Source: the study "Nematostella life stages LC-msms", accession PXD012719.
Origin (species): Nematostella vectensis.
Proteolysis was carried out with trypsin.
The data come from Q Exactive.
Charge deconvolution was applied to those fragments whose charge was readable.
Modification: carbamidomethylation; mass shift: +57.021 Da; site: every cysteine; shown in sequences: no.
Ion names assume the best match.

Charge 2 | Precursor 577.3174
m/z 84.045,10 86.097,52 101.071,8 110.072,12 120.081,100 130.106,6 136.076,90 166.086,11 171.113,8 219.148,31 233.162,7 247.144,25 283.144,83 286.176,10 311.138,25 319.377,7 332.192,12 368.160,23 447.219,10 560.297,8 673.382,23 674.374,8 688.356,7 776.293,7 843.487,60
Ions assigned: {"y3 +QGK": 332.19, "y4 +D": 447.22, "y5 +L": 560.30, "y6 +L": 673.38, "y8 +GI": 843.49, "b2 +YF": 311.14, "b3 +G": 368.16, "a2": 283.14, "int(GI)": 171.11, "immonium Q-17": 84.05, "immonium L/I": 86.10, "immonium Q": 101.07, "immonium F": 120.08, "immonium Y": 136.08}
Match: YFGILLDQGK [almost certain]
Modifications: none | Calculated monoisotopic mass: 1152.6179 Da | Explained intensity: 80% | Cleavages seen: 6 of 9 | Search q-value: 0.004 | Species: Nematostella vectensis | Observed mass: 1152.620 Da | Termini: one end was not made by the enzyme | Order not shown by the fragments: Y1-F2, Q8-K10